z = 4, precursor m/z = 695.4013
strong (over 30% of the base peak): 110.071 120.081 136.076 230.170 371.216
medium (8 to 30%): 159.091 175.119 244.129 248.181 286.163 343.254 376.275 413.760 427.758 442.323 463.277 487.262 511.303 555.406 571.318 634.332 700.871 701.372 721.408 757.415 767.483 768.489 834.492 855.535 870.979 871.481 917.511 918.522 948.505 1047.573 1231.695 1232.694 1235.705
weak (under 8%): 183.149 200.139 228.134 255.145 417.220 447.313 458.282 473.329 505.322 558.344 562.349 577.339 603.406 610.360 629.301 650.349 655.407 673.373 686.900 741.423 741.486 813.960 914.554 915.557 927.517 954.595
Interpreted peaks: 110.071 [Imm-H] | 120.081 [Imm-F] | 136.076 [Imm-Y] | 200.139 [int IN-CO] | 228.134 [int IN] | 230.170 [tag ion] | 286.163 [b3++] | 371.216 [b5++] | 376.275 [y1] | 427.758 [b6++] | 463.277 [b7++] | 511.303 [y6++] | 571.318 [b3] | 603.406 [y3] | 650.349 [y8++] | 700.871 [y9++] | 701.372 [y9++ isotope] | 741.423 [b5] | 757.415 [y10++] | 813.960 [y11++] | 870.979 [y12++] | 871.481 [y12++ isotope] | 918.522 [y13-H2O++] | 927.517 [y13++]
ID: [+229.1629]-FGHLGLAINLITYDDRFNLK[+229.1629] - 99%
Chemical formula: C124[13C]8H206N30[15N]2O33; Calculated mass: 2777.5634 Da; Error: +4.6 ppm; Explained intensity: 57%; From protein: Probable ATP-dependent RNA helicase DDX6 (Ddx6, P54823); Species: Mus musculus; Stretches of unproven order: F1-H3, L4-G5, Y13-D14, D15-F17, N18-L19

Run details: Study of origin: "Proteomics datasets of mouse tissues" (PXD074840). Organism of origin: Mus musculus. Sample conditions: strain: C57BL/6N; sex: male and female mixed in TMT set. Digested with trypsin. Note that the data were acquired on Orbitrap Exploris 240 with HCD fragmentation.